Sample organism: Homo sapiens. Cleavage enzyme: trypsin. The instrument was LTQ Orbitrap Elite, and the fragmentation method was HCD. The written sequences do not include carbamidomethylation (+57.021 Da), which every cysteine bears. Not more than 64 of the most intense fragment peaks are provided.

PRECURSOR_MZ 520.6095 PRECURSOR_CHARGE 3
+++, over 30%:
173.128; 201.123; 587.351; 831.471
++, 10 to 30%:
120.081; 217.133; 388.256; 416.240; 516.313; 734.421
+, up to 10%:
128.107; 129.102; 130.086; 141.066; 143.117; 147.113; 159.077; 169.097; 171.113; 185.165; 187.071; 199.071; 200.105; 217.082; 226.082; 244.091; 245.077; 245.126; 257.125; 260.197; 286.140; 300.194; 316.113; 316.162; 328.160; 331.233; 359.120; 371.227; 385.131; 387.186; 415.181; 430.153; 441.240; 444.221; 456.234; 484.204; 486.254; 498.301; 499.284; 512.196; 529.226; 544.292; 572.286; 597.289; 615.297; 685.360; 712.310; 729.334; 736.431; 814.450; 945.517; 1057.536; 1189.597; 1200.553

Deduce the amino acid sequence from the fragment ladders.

Given a precursor m/z of 520.6095 and a charge of 3+, the neutral mass equals 1558.807 Da.

From a start of water plus a proton (19.018), the y ions read from the C-terminal end:
y1 147.113: +128.095 = K
y2 260.197: +113.084 = L/I
y3 331.233: +71.036 = A
y4 388.256: +57.023 = G
y5 516.313: +128.057 = Q
y6 587.351: +71.038 = A
y7 734.421: +147.070 = F
y8 831.471: +97.050 = P
y9 945.517: +114.046 = N
y11 1189.597: +244.080 = possibly D + E, or M(+15.99) + P
Remaining mass between the last y ion and MH+: 370.22 = an unread stretch

Here is the b series, read from the N-terminus and starting from a proton (1.007):
b2 201.123: +200.116 = possibly L/I + S, or T + V
b3 300.194: +99.071 = V
b4 371.227: +71.033 = A
b5 486.254: +115.027 = D
b6 615.297: +129.043 = E
b7 729.334: +114.037 = N

Result: [gap 200.116]VADENPFAQGALK, incomplete where a mass is shown. Leu and Ile weigh the same, so both are written L.

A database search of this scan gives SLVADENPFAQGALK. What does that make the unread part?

SL weighs 200.116, for the gap of 200.116.
The peptide's calculated mass is 1558.799 Da.

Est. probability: 99%
Peaks accounted for:
mz,ion
173.128,a2+
587.351,y6+
831.471,y8+
201.123,b2+
416.240,y8++
734.421,y7+
388.256,y4+
120.081,immonium F
516.313,y5+
217.133,int(PF-CO)
147.113,y1+
300.194,b3+
286.140,int(VAD)
245.077,int(DE)
129.102,y1-H2O+
260.197,y2+
499.284,y5-NH3+
187.071,int(AD)
171.113,int(VA)
143.117,int(VA-CO)
359.120,int(DEN)
572.286,int(PFAQGA)
430.153,int(ADEN)
257.125,int(AQG)
729.334,b7+
245.126,int(PF)
444.221,int(PFAQ)
244.091,int(EN)
486.254,b5+
945.517,y9+
130.086,y1-NH3+
328.160,int(AQGA)
316.113,int(ADE)
615.297,b6+
415.181,int(VADE)
226.082,int(EN-H2O)
597.289,b6-H2O+
331.233,y3+
1189.597,y11+
371.227,b4+
217.082,int(DE-CO)
159.077,int(AD-CO)
1057.536,y10-NH3+
200.105,int(AQ)
814.450,y8-NH3+
712.310,b7-NH3+